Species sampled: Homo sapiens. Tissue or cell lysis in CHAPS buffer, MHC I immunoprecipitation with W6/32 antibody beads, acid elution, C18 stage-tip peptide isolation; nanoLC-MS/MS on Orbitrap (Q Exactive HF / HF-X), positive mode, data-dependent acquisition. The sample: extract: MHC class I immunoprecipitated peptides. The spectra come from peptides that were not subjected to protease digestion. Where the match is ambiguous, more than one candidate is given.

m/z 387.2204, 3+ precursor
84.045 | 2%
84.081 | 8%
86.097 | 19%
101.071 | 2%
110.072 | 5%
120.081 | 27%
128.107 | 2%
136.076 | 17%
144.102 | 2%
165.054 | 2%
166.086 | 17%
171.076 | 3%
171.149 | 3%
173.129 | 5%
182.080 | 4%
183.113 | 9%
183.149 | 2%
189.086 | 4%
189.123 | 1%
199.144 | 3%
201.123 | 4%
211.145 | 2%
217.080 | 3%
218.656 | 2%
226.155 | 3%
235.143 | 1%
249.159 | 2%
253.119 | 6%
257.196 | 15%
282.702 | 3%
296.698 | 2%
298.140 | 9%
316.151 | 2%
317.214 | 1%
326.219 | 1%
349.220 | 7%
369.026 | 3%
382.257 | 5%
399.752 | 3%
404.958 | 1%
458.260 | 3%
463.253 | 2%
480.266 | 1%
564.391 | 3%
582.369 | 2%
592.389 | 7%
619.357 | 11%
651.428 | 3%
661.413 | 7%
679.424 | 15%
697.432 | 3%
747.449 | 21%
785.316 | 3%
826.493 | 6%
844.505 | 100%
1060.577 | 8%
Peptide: VTDPKRPLSF
Est. probability: 0.99
PTMs: none; Formula: C53H86N14O15; Monoisotopic mass: 1158.6397 Da; Matched intensity: 73%; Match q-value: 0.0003; Organism: Homo sapiens; Observed mass: 1158.639 Da
Fragment ions:
  844.505 y7
  120.081 imm F
  747.449 y6
  86.097 imm L/I
  166.086 y1
  679.424 internal PKRPLS
  619.357 y5
  298.140 b3-18
  183.113 b2-18
  84.081 imm K-17
  1060.577 y9
  592.389 internal PKRPL
  253.119 y2
  826.493 y7-18
  173.129 a2
  382.257 internal PKR
  201.123 b2
  189.086 internal TD-28
  217.080 internal TD
  226.155 internal PK
  316.151 b3
  463.253 y4
  211.145 internal PL
  183.149 internal PL-28
  480.266 y8^2